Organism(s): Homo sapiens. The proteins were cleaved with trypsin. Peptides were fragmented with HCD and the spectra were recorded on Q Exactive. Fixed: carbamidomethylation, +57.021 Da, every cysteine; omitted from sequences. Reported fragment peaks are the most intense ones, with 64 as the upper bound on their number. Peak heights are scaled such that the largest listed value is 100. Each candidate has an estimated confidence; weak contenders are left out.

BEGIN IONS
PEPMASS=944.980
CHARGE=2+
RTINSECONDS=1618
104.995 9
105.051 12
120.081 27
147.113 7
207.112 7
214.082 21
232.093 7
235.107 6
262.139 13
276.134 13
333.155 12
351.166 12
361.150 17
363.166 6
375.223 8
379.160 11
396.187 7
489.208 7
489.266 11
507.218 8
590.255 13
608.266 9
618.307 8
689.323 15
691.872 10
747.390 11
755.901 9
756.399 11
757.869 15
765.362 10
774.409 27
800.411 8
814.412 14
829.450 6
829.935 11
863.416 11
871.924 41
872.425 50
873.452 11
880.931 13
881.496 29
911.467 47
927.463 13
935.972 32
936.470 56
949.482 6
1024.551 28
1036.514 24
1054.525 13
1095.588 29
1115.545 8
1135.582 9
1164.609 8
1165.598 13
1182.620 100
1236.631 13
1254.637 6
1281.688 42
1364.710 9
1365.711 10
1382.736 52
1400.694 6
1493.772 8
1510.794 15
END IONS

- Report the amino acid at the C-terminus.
  Lysine, K.

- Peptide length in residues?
  It contains 17 residues.

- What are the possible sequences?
  GSSFQTVSALHRENLN[Deamidated]K
Probability: 99%
Next best: none

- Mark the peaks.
  120.081: imm(F), 147.113: y1, 207.112: internal SF-28, 214.082: b3-18, 232.093: b3, 235.107: internal SF, 262.139: y2, 276.134: internal FQ, 351.166: a4, 361.150: b4-18, 363.166: internal SFQ, 375.223: y3, 379.160: b4, 489.208: b5-18, 489.266: y4, 507.218: b5, 590.255: b6-18, 608.266: b6, 618.307: y5, 689.323: b7-18, 691.872: y12^2, 747.390: y13-17^2, 755.901: y13^2, 756.399: y6-18, 757.869: b14^2, 774.409: y6, 814.412: b15^2, 863.416: b16-17^2, 871.924: b16^2, 872.425: b16^2 M+1, 911.467: y7, 935.972: prec-18^2, 936.470: prec-17^2, 1024.551: y8, 1095.588: y9, 1115.545: b11, 1164.609: y10-18, 1165.598: y10-17, 1182.620: y10, 1281.688: y11, 1365.711: y12-17, 1382.736: y12, 1400.694: b13, 1493.772: y13-17, 1510.794: y13

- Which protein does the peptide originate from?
  Myosin-6 (MYH6, P13533), residues 643 to 659 (shared; other genes: 1).

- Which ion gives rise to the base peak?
  The signal at m/z 1182.620 corresponds to y10, namely the last 10 residues (SALHRENLNK), charge 1+.

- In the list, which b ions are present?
  b3, b4, b5, b6, b11, b13, b14, b15 and b16.